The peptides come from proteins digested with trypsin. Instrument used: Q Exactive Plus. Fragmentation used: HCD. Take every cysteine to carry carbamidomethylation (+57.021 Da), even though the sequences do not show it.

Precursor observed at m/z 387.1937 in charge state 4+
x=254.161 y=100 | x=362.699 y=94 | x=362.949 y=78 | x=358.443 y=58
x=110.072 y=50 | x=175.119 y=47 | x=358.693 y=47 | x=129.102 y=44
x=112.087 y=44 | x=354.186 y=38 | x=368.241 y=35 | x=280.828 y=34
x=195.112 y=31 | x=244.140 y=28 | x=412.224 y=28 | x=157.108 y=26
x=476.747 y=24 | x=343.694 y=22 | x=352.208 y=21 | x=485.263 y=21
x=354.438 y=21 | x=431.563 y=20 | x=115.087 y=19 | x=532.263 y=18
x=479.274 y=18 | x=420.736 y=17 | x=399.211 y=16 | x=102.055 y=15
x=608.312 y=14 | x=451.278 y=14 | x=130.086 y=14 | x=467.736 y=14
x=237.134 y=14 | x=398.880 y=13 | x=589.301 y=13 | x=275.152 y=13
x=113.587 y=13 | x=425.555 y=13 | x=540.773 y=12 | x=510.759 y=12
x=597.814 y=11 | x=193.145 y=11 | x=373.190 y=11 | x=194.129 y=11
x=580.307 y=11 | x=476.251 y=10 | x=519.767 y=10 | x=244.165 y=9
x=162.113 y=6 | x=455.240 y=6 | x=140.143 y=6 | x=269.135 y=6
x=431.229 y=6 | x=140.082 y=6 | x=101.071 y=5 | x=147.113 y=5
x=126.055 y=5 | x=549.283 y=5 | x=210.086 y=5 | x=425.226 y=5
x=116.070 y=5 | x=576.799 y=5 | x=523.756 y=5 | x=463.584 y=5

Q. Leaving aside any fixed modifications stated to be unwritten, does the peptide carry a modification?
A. Yes, the peptide bears phosphorylation on S10.

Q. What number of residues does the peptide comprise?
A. Its length is 11 residues.

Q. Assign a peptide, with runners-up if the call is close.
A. RPPQEHFRRS[+79.9663]R
ID confidence: high

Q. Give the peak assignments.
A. immonium Q at 101.071, immonium E at 102.055, immonium H at 110.072, immonium R-NH3 at 112.087, y1-H2O at 157.108, y1 at 175.119, b2-NH3 at 237.134, y2-H3PO4 at 244.140, b2 at 254.161, y5-H3PO4²⁺ at 352.208, p-H3PO4⁴⁺ at 362.699, p-H3PO4⁴⁺ 13C at 362.949, b6²⁺ at 373.190, y6-H3PO4²⁺ at 420.736, a4 at 451.278, b4 at 479.274, y7-H3PO4²⁺ at 485.263, y8-H3PO4²⁺ at 549.283, y9-H3PO4²⁺ at 597.814, b5 at 608.312

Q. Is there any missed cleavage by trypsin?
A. Yes; the enzyme missed 2, after R8 and R9.

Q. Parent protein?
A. RNA-binding protein 12B (RBM12B, Q8IXT5), residues 789 to 799.

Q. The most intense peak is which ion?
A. The identity of the m/z 254.161 peak is b2: the first 2 residues (RP), charge 1+.

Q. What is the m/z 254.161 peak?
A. The annotation at m/z 254.161 is b2, which stands for the first 2 residues (RP), charge 1+.